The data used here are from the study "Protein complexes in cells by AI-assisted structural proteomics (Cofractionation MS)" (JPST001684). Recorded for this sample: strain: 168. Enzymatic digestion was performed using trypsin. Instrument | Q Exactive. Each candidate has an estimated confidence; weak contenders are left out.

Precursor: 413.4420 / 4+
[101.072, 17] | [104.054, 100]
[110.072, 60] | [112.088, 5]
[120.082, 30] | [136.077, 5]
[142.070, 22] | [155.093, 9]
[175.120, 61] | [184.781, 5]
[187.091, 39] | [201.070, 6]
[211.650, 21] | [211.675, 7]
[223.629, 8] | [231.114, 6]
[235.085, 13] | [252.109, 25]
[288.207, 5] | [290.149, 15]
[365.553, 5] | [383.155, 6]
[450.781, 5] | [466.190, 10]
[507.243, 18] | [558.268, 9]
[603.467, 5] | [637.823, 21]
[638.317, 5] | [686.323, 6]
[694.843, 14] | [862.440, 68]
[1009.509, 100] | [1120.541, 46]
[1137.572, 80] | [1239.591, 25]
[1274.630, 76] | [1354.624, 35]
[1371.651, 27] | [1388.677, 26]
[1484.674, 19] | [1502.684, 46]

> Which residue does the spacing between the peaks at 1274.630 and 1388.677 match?
The two peaks differ by 114.047; this matches asparagine (N), residue mass 114.043.

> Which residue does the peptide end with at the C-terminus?
Arginine, R.

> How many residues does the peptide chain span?
It contains 13 residues.

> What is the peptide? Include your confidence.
{"MMNHQFSSLERDR": 0.99}

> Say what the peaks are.
101.072 = imm Q | 104.054 = imm M | 110.072 = imm H | 112.088 = imm R-NH3 | 120.082 = imm F | 175.120 = y1 | 223.629 = y3++ | 252.109 = internal NH | 290.149 = y2 | 383.155 = internal MNH | 507.243 = y12+++ | 558.268 = y4-NH3 | 637.823 = y10++ | 686.323 = y11-NH3++ | 694.843 = y11++ | 862.440 = y7 | 1009.509 = y8 | 1120.541 = y9-NH3 | 1137.572 = y9 | 1274.630 = y10 | 1371.651 = y11-NH3 | 1388.677 = y11 | 1502.684 = y12-NH3

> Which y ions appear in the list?
y1, y2, y3, y7, y8, y9, y10, y11 and y12.

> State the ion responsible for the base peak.
m/z 1009.509 is assigned as y8, that is, the last 8 residues (FSSLERDR), charge 1+.

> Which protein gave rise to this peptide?
Aerobic glycerol-3-phosphate dehydrogenase (glpD, P18158), residues 1 to 13.

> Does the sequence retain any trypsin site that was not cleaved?
1 skipped, after R11.